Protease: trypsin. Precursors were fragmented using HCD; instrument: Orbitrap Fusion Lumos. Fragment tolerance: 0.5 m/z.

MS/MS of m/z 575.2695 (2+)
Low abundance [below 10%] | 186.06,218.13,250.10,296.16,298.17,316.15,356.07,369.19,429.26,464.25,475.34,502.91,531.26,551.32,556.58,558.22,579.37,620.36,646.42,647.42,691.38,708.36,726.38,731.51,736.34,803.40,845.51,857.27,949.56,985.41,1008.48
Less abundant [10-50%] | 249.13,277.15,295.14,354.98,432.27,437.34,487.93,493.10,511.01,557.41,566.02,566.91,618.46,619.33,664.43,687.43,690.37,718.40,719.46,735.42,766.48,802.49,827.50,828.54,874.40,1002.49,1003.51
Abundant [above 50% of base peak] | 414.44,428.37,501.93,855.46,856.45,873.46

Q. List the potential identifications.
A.
* FEADRVHFE (99%)

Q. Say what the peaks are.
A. [(249.13, "a2"), (277.15, "b2"), (295.14, "y2"), (428.37, "b7²⁺ or y7-H2O²⁺"), (432.27, "y3"), (437.34, "y7²⁺"), (501.93, "y8²⁺ or b8²⁺"), (531.26, "y4"), (619.33, "b5"), (620.36, "b5 13C"), (687.43, "y5"), (690.37, "a6"), (718.40, "b6"), (719.46, "b6 13C"), (802.49, "y6"), (803.40, "y6 13C"), (827.50, "a7"), (855.46, "b7"), (856.45, "b7 13C"), (873.46, "y7"), (874.40, "y7 13C"), (1002.49, "y8"), (1003.51, "y8 13C")]

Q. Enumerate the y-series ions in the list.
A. y2, y3, y4, y5, y6, y7 and y8.

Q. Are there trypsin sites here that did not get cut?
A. Cleavage was missed after R5, for a total of 1.